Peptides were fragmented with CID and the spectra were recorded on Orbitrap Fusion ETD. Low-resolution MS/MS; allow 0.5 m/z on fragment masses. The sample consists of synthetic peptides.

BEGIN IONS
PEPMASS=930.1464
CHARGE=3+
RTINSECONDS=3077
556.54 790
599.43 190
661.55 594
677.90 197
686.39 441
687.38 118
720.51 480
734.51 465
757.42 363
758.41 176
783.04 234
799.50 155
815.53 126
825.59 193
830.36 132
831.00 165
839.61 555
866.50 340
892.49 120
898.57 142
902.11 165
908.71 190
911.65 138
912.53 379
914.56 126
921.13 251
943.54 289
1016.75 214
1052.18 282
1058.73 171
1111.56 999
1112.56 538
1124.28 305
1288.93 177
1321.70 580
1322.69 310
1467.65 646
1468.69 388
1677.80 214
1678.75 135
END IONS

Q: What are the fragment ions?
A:
1111.56: y10
556.54: y10++
1467.65: b13
661.55: y12++
1321.70: y12
839.61: b15++
1112.56: y10 M+1
734.51: b13++
686.39: y6
1468.69: b13 M+1
757.42: y7
1322.69: y12 M+1
1124.28: y20++
943.54: y8
1052.18: b19++
783.04: b14++
1677.80: b15
1016.75: b18++
677.90: b12++
599.43: y5
1288.93: y23++
758.41: y7 M+1
1058.73: y19++
1678.75: b15 M+1
830.36: b15-H2O++
914.56: y17++ or b17-H2O++
687.38: y6 M+1

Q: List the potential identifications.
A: VLDTLMC[Carbamidomethyl]QQAHGLPLPAWASPDVLR
ID confidence: 0.99

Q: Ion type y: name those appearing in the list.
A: y5, y6, y7, y8, y10, y12, y19, y20 and y23.

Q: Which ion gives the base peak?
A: The ion at m/z 1111.56 is y10, corresponding to the last 10 residues (PAWASPDVLR), charge 1+.